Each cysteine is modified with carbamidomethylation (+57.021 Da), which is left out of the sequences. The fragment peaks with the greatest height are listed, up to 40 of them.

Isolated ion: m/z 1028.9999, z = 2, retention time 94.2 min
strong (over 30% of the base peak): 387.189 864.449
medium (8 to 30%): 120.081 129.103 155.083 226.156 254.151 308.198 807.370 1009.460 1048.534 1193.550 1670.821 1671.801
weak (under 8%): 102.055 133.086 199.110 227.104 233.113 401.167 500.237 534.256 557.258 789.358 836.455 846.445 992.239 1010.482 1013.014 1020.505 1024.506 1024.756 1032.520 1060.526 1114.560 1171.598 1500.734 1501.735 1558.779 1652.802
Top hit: DLGDVGPPIPSPGFSSFPGVD
Assignment confidence: 0.90
Modified residues: none | Formula: C94H137N21O31 | Theoretical neutral mass: 2055.9789 Da | Backbone bonds with an ion: 8 of 20 | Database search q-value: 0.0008 | Order not fixed by the main ion series: D1-D4, P7-I9, P10-S11, P12-S16, P18-G19, V20-D21
Ions assigned:
  120.081 immonium F
  155.083 int(GP)
  233.113 y2
  254.151 int(VGP)
  308.198 int(PPI)
  387.189 y4
  401.167 b4
  500.237 b5
  534.256 y5
  557.258 b6
  836.455 a9
  846.445 b9-H2O
  864.449 b9
  1009.460 y10
  1048.534 b11
  1193.550 y12
  1500.734 y15
  1501.735 y15 M+1
  1652.802 b17-H2O
  1670.821 b17

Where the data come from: The sample was prepared from Homo sapiens. Sample details: genotype: wild type. Take into account that no protease digestion was applied to these peptides. Which instrument? Orbitrap Exploris 480.